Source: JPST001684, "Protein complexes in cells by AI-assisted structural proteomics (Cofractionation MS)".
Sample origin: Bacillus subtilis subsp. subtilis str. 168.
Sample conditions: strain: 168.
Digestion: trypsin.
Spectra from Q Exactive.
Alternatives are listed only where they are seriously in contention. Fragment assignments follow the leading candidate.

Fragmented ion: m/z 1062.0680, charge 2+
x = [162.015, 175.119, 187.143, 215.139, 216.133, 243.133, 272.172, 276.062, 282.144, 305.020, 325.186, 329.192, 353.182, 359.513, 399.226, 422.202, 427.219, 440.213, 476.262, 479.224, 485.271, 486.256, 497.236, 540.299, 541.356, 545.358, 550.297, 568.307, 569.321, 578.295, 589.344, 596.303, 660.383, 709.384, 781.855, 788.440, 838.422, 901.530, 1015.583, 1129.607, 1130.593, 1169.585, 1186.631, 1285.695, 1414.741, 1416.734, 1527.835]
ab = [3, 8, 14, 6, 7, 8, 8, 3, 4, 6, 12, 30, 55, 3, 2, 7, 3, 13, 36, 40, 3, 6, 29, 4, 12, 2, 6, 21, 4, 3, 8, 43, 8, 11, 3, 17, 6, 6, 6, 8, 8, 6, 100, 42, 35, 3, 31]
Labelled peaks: y1 175.119 | y2 272.172 | y3 329.192 | y4 476.262 | y5 589.344 | y6 660.383 | y7 788.440 | y8 901.530 | y10 1129.607 | y11 1186.631 | y12 1285.695 | y13 1414.741 | y14 1527.835 | b3 282.144 | b4 353.182 | b5 440.213 | b6 497.236 | b7 596.303 | b8 709.384 | b9 838.422 | b5-H2O 422.202 | b6-H2O 479.224 | b7-H2O 578.295 | a4 325.186 | a7 568.307 | int(LE-CO) 215.139 | int(LE) 243.133 | int(GVLE) 399.226
Best candidate: (-17.03)-QLGASGVLEVGNNIQAIFGPR
Estimated confidence: secure, 99%
Modifications: cyclisation to pyroglutamate on the N-terminus
Precursor mass error: +2.0 ppm
Intensity explained: 86%
Cleavages seen: 17 of 20
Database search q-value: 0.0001
From protein: PTS system glucose-specific EIICBA component (ptsG, P20166)
Protein positions: 482-502